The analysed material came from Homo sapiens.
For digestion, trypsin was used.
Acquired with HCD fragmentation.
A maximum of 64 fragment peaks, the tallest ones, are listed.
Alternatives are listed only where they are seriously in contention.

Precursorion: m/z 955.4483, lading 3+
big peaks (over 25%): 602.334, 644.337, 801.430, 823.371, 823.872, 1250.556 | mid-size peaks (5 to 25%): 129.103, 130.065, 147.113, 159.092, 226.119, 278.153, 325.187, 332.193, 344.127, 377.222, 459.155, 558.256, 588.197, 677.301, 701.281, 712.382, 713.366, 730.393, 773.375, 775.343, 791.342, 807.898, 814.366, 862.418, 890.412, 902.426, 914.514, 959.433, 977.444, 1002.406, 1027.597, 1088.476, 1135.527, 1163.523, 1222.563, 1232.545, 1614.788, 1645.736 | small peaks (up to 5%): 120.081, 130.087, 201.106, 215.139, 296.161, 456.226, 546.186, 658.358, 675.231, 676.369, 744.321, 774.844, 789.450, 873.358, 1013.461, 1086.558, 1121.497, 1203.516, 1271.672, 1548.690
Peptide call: RFNGSDGGVSWSPMDDELLAQPQVMK - 0.99
Modifications: none
Error: -1.3 ppm
Intensity explained: 51%
Protein match: SEC14 domain and spectrin repeat-containing protein 1 (SESTD1, Q86VW0)
Position in protein: 224-249
Taxon: Homo sapiens
Observed mass: 2863.323 Da
Order taken from the database: R1-D6, P13-D15, D16-E17, P22-Q23
Assigned peaks: F immonium 120.081, y(1)-H2O 129.103, y(1)-NH3 130.087, y(1) 147.113, W immonium 159.092, internal QP 226.119, y(2) 278.153, internal PQV 325.187, internal PMD 344.127, y(3) 377.222, internal PQVM 456.226, internal PMDD 459.155, internal PMDDE 588.197, y(5) 602.334, b(6) 677.301, internal PMDDEL 701.281, y(6)-NH3 713.366, y(6) 730.393, b(8) 791.342, y(7) 801.430, y(14)^2+ 807.898, a(9) 862.418, b(9) 890.412, y(8) 914.514, b(10)-H2O 959.433, b(10) 977.444, y(9) 1027.597, a(11) 1135.527, b(11) 1163.523, a(12) 1222.563, b(12)-H2O 1232.545, b(12) 1250.556, y(11) 1271.672, y(14) 1614.788